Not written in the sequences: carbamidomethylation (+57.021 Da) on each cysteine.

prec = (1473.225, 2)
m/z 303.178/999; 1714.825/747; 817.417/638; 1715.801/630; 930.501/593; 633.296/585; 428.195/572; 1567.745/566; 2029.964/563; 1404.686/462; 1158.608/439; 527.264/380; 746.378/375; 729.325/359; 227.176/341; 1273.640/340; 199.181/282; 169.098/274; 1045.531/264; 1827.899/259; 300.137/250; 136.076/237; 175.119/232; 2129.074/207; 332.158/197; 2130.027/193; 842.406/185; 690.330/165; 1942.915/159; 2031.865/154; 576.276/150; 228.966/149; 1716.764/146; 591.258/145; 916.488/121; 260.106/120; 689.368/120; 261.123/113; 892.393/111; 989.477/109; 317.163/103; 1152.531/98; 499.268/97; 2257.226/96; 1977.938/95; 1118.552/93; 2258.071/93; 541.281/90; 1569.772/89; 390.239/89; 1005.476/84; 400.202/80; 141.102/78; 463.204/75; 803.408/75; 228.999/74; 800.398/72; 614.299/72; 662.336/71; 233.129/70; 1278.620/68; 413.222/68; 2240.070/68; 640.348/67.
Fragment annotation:
- 175.12: y1 +R
- 303.18: y2 +Q
- 576.28: y5 +GTD
- 633.30: y6 +G
- 746.38: y7 +L
- 930.50: y9 +IA
- 1045.53: y10 +D
- 1158.61: y11 +L
- 1273.64: y12 +D
- 1404.69: y13 +M
- 1567.75: y14 +Y
- 1714.83: y15 +F
- 1827.90: y16 +I
- 1942.92: y17 +D
- 2029.96: y18 +S
- 1278.62: y23^2
- 227.18: b2 +LI
- 390.24: b3 +Y
- 689.37: b6 +PAM
- 817.42: b7 +Q
- 916.49: b8 +V
- 1118.55: b10 +SD
- 2240.07: y20-17
- 800.40: b7-17
- 199.18: a2
- 141.10: internal PA-28
- 169.10: internal PA
- 233.13: internal YP-28
- 260.11: internal MQ
- 261.12: internal YP
- 300.14: internal PAM
- 332.16: internal YPA
- 428.20: internal PAMQ
- 463.20: internal YPAM
- 527.26: internal PAMQV
- 614.30: internal PAMQVS
- 136.08: immonium Y
Interpretation: LIYPAMQVSDIFYMDLDIALGGTDQR - 99%
Matched intensity: 74%
Backbone bonds with an ion: 19 of 25
Measured neutral mass: 2944.435 Da

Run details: The sample: organism: Metallosphaera javensis; material: whole cells; treatment: none (host monoculture). Digestion was done with trypsin. Run on Orbitrap Exploris 480, fragmented with HCD.